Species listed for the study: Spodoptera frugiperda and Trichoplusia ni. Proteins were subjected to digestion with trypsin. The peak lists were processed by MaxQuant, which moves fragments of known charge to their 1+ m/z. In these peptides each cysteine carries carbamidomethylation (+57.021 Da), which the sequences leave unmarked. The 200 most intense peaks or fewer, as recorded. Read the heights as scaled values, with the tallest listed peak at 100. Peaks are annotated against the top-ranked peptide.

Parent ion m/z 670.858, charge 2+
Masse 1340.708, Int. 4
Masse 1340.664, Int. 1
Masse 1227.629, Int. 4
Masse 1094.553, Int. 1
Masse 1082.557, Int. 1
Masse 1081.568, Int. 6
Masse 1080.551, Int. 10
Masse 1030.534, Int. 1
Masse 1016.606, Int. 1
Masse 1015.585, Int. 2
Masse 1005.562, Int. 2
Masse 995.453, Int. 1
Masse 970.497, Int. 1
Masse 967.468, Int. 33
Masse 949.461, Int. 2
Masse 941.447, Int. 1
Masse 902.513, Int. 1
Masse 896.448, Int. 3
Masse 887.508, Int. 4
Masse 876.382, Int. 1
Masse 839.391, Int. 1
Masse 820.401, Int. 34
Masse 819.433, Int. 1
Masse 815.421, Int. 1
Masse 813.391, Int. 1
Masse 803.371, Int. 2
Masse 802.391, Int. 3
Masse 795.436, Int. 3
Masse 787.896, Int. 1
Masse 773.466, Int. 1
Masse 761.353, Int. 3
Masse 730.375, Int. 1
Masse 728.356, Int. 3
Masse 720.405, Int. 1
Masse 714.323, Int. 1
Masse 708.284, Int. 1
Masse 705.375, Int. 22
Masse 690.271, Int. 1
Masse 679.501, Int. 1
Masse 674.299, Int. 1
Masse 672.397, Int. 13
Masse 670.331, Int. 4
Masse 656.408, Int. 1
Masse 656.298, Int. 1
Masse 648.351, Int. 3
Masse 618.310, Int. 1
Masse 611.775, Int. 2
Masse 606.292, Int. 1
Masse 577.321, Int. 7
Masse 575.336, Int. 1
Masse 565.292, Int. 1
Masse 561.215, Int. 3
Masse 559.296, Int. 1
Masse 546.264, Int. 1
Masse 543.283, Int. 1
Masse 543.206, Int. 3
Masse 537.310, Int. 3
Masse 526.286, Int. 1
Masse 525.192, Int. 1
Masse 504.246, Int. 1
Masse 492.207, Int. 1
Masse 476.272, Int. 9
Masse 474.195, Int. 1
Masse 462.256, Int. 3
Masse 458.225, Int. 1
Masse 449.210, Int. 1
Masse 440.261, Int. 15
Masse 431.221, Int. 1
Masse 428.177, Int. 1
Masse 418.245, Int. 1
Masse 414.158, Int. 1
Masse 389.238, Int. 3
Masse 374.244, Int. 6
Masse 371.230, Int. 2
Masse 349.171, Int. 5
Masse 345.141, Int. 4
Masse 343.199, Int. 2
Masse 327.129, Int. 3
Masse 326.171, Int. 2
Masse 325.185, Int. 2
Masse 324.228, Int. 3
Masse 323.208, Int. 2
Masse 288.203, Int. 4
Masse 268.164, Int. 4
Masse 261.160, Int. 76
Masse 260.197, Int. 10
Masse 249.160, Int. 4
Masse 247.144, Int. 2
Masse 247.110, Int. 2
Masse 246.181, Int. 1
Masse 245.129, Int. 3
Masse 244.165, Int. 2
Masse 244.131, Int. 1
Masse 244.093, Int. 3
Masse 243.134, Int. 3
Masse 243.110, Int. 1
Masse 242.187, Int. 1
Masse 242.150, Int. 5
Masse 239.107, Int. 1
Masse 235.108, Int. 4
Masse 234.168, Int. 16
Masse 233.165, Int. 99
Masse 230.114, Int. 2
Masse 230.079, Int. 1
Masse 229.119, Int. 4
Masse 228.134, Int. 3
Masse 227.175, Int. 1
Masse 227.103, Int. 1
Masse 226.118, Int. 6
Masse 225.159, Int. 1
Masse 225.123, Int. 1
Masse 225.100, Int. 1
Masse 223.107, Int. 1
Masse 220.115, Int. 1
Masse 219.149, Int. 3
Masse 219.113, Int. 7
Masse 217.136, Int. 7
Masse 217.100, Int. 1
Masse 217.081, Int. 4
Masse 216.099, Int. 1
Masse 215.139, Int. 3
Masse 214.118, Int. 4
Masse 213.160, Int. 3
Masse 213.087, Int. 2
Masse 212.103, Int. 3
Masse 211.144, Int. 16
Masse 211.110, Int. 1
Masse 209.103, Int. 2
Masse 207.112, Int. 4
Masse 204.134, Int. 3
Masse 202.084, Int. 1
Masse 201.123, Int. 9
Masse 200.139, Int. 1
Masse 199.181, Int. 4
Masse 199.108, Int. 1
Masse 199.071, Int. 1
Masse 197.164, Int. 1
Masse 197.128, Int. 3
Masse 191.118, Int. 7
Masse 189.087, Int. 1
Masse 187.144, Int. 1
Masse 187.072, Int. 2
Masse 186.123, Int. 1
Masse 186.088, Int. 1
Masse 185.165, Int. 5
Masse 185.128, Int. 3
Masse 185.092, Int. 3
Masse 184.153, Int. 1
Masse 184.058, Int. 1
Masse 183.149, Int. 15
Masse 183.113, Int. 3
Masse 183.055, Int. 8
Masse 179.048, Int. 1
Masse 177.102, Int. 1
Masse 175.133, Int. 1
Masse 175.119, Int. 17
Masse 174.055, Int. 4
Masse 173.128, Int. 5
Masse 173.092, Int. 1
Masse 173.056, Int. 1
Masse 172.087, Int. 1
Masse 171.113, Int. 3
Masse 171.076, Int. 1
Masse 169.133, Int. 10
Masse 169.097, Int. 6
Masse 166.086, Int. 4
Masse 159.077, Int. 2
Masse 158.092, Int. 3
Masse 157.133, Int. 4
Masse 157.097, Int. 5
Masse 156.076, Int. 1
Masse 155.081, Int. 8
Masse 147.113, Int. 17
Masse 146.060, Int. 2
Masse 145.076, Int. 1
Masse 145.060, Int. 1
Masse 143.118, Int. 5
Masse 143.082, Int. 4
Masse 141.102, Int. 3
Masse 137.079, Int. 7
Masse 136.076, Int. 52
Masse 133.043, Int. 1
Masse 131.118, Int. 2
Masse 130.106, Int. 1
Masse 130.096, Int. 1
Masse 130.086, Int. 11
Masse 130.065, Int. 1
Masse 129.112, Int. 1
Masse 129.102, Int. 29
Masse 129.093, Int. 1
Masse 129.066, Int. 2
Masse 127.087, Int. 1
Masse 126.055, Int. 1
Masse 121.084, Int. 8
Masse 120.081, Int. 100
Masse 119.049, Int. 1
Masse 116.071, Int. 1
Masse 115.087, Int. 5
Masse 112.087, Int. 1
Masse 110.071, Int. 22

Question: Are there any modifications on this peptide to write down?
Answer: None to report.

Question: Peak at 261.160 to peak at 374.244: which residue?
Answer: The gap comes to 113.084. The residue that fits is leucine or isoleucine (L/I), residue mass 113.084.

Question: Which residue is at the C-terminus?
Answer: Lysine, i.e. K.

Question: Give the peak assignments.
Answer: Imm-F 120.081, Imm-F isotope 121.084, internal GA 129.066, y1-18 129.102, y1-17 130.086, internal DG-28 145.060, y1 147.113, internal AT-18 155.081, internal TS-18 171.076, internal DG 173.056, internal AT 173.092, internal TS 189.087, internal SE-18 199.071, internal GAT-18 212.103, internal EL-28 215.139, internal SE 217.081, internal EL-18 225.123, internal GAT 230.114, a2 233.165, a2 isotope 234.168, y2-18 242.187, internal EL 243.134, internal DGA 244.093, y2 260.197, b2 261.160, internal DGAT 345.141, y3-18 371.230, b3 374.244, y3 389.238, y4 476.272, y5 577.321, y6 648.351, y7 705.375, y8-18 802.391, y8-17 803.371, y8 820.401, y9-18 949.461, y9 967.468, y10 1080.551, y11 1227.629, p 1340.708

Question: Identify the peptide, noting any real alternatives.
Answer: IFLFDGATSELK (0.99)

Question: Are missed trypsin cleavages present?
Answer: No.

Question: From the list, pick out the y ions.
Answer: y1, y2, y3, y4, y5, y6, y7, y8, y9, y10 and y11.